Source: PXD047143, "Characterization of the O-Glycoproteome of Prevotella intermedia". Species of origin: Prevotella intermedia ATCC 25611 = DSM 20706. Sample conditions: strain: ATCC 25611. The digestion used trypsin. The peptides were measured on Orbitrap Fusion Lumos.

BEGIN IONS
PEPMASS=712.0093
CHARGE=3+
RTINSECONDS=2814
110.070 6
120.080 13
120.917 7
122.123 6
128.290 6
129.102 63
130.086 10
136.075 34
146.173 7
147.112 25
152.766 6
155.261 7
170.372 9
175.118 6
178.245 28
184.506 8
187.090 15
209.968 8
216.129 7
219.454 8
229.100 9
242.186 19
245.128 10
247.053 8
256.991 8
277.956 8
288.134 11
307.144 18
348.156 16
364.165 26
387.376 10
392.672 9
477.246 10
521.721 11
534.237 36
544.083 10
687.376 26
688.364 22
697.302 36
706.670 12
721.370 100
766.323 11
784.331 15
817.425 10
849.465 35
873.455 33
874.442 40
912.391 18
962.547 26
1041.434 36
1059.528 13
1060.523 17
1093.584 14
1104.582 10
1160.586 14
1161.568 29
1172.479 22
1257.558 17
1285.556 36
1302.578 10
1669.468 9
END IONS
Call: M[+15.9949]IGS[-18.0106]FYSQEMLKPFIGC[+57.0215]K [moderate]; alternatively M[+15.9949]IGSFYS[-18.0106]QEMLKPFIGC[+57.0215]K [very low]
Precursor neutral mass: 2133.006 Da
Fragment ions, assuming the first:
- y1+ +K, 147.112
- y2+ +C[+57.0215], 307.144
- y3+ +G, 364.165
- y4+ +I, 477.246
- y6+ +PF, 721.370
- y7+ +K, 849.465
- y8+ +L, 962.547
- y9+ +M, 1093.584
- b5+, 534.237
- b6+ +Y, 697.302
- b7+ +S, 784.331
- b8+ +Q, 912.391
- b9+ +E, 1041.434
- b10+ +M, 1172.479
- b11+ +L, 1285.556
- y1-H2O+, 129.102
- y1-NH3+, 130.086
- b7-H2O+, 766.323
- a11+, 1257.558
- internal LK, 242.186
- internal PF, 245.128
- imm F, 120.080
- imm Y, 136.075